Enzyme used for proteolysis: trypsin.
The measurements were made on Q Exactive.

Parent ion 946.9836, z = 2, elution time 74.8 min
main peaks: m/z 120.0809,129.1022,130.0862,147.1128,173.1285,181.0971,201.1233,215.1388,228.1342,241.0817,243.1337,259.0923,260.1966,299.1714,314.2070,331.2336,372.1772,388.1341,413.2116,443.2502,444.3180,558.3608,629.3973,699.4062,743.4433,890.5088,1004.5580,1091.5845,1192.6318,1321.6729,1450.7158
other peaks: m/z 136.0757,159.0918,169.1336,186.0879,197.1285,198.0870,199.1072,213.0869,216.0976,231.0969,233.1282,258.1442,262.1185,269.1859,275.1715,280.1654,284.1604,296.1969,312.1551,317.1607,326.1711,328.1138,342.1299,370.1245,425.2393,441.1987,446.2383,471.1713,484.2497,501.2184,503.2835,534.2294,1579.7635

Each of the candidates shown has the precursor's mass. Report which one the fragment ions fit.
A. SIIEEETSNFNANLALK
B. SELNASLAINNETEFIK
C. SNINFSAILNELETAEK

A.

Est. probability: 99%
Identified fragments: 120.0809 imm(F) | 129.1022 y1-18 | 130.0862 y1-17 | 147.1128 y1 | 173.1285 a2 | 186.0879 int(NA) | 201.1233 b2 | 213.0869 int(ET-18) | 215.1388 int(IE-28) | 228.1342 int(NL) | 231.0969 int(ET) | 241.0817 int(EE-18) | 243.1337 int(IE) | 259.0923 int(EE) | 260.1966 y2 | 262.1185 int(NF) | 296.1969 b3-18 | 299.1714 int(ANL) | 314.2070 b3 | 331.2336 y3 | 370.1245 int(EEE-18) | 372.1772 int(IEE) | 388.1341 int(EEE) | 413.2116 int(NANL) | 425.2393 b4-18 | 443.2502 b4 | 444.3180 y4 | 501.2184 int(IEEE) | 558.3608 y5 | 629.3973 y6 | 743.4433 y7 | 890.5088 y8 | 1004.5580 y9 | 1091.5845 y10 | 1192.6318 y11 | 1321.6729 y12 | 1450.7158 y13 | 1579.7635 y14